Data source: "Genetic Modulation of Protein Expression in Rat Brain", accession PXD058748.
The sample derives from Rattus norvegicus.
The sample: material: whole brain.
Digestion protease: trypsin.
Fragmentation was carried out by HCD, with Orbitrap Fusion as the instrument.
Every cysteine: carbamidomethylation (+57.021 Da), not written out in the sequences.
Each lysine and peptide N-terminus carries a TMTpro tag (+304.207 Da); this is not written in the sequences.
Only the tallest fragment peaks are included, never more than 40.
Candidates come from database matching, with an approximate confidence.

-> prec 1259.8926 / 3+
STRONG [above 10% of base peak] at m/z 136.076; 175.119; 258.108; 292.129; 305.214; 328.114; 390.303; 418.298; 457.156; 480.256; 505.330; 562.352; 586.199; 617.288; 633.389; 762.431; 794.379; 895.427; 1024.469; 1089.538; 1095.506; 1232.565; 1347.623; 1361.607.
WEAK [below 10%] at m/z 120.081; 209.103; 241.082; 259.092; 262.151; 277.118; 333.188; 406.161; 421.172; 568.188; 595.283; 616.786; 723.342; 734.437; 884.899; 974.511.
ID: LSGAEPDDEEYQEFEEMLEHAETAQDFASR
Posterior probability: 0.99
Modified residues: only the fixed ones; Elemental formula: C155[13C]7H238N38[15N]2O62S; Explained intensity: 98%; Cleavages seen: 20 of 29; Protein match: Vacuole membrane protein 1 (Vmp1, Q91ZQ0); Residues: 214-243; Measured neutral mass: 3776.656 Da; Residues whose order the peaks leave open: P6-D7, Y11-L18
Fragment ions: [(175.119, "y1"), (262.151, "y2"), (333.188, "y3"), (480.256, "y4"), (595.283, "y5"), (723.342, "y6"), (794.379, "y7"), (895.427, "y8"), (1024.469, "y9"), (1095.506, "y10"), (1232.565, "y11"), (616.786, "y11²⁺"), (1361.607, "y12"), (418.298, "b1"), (505.330, "b2"), (562.352, "b3"), (633.389, "b4"), (762.431, "b5"), (974.511, "b7"), (1089.538, "b8"), (1347.623, "b10"), (390.303, "a1"), (734.437, "a5"), (209.103, "int(HA)"), (241.082, "int(EE-H2O)"), (258.108, "int(QE)"), (259.092, "int(EE)"), (277.118, "int(EF)"), (292.129, "int(YQ)"), (328.114, "int(PDD)"), (406.161, "int(EFE)"), (421.172, "int(EYQ)"), (457.156, "int(EPDD)"), (586.199, "int(PDDEE)"), (120.081, "imm F"), (136.076, "imm Y"), (305.214, "tag ion"), (617.288, "y11²⁺ 13C")]